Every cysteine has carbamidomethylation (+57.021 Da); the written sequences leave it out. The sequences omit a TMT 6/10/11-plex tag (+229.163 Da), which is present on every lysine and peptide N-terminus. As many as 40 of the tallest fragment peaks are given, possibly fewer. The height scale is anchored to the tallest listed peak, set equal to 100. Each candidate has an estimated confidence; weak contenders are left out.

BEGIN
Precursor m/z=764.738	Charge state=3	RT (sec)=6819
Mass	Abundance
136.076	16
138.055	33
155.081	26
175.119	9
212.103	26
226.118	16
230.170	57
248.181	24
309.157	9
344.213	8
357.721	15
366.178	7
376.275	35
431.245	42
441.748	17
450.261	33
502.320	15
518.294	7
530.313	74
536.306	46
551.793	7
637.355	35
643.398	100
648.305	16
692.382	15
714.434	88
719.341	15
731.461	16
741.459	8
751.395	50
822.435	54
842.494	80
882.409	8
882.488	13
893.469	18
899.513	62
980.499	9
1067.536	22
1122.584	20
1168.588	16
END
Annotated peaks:
376.275	y1
536.306	y2
637.355	y3
751.395	y4
822.435	y5
893.469	y6
980.499	y7
1067.536	y8
1168.588	y9
344.213	b1
431.245	b2
530.313	b3
643.398	b4
714.434	b5
842.494	b6
899.513	b7
518.294	y2-H2O
882.488	b7-NH3
502.320	a3
155.081	int. GP
212.103	int. GPG
226.118	int. PGA
230.170	tag ion
First choice: NSVLAQGPGATSSAANTCK (99%)
Mods: only the fixed ones | Backbone bonds with an ion: 16 of 18 | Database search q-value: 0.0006 | Source protein: Terminal uridylyltransferase 7 (TUT7, Q5VYS8) | Protein positions: 673-691 | Protein's organism: Homo sapiens

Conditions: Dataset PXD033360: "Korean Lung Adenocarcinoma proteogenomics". The material is from Homo sapiens. Sample conditions: material: lung tissue; clinical group: never-smoker lung adenocarcinoma without EGFR or ALK alteration; extract: tryptic peptides, high-pH reversed-phase fraction, global proteome; fraction: 23. The protein sample was treated with trypsin for digestion. The peptide ions were fragmented by HCD; the mass spectrometer was Q Exactive.